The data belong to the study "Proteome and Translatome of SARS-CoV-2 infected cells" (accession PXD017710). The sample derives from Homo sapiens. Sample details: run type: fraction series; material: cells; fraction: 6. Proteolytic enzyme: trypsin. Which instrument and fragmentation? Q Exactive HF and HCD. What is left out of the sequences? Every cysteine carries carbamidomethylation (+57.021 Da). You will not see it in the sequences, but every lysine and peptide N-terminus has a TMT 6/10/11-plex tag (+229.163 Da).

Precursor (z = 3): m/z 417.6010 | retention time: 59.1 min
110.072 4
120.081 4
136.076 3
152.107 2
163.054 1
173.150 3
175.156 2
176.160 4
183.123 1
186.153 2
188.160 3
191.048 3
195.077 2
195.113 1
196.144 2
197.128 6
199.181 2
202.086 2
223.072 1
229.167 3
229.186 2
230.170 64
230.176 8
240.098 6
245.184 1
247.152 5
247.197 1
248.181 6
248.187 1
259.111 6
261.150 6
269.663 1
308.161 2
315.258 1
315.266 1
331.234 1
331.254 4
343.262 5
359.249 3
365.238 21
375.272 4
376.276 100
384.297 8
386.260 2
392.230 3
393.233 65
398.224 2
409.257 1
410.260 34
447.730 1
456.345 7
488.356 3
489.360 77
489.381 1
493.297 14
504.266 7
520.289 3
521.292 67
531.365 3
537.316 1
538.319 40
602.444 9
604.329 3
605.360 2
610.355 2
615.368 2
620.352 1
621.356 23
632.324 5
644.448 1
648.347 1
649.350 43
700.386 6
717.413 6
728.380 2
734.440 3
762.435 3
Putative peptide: FGSQLIK - likely, 75%
Neutral mass: 1249.781 Da
Fragment annotation: 120.081 = imm(F); 230.170 = intact tag; 245.184 = y2^2; 359.249 = y1-NH3; 376.276 = y1; 489.360 = y2; 493.297 = a3; 521.292 = b3; 602.444 = y3; 621.356 = a4; 632.324 = b4-NH3; 649.350 = b4; 734.440 = a5; 762.435 = b5